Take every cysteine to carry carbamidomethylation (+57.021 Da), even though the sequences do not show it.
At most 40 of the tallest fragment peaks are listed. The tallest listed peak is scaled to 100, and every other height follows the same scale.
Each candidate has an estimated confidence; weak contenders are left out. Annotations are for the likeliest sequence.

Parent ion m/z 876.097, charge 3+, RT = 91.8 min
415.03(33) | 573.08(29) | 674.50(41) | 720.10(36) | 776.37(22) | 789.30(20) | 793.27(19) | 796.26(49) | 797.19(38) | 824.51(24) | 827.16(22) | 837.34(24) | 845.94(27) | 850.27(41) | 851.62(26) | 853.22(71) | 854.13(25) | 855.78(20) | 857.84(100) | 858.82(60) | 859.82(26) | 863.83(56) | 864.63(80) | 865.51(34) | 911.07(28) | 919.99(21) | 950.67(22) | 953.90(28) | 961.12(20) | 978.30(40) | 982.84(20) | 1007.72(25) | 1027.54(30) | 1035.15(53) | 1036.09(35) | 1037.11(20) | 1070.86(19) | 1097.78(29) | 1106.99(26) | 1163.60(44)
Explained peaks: [(853.22, "b16++"), (1035.15, "y13"), (796.26, "b14++"), (1163.60, "b24++"), (674.50, "b12++"), (978.30, "y12"), (720.10, "y8"), (1036.09, "y13 isotope"), (415.03, "y5"), (1027.54, "b20++"), (573.08, "y7"), (953.90, "b19++"), (1106.99, "b22++"), (789.30, "b7 or y9-H2O"), (1070.86, "b21++")]
Top hit: DKDAM[Oxidation]VLSVLQMLMGGGGSFSAGGPGK [about even] / DKDAMVLSVLQM[Oxidation]LMGGGGSFSAGGPGK [less likely] / DKDAMVLSVLQMLM[Oxidation]GGGGSFSAGGPGK [less likely]
Same sequence; the site is what is uncertain.

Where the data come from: The proteins had been digested by trypsin. Frag. method: CID. Low-resolution MS/MS; allow 0.5 m/z on fragment masses.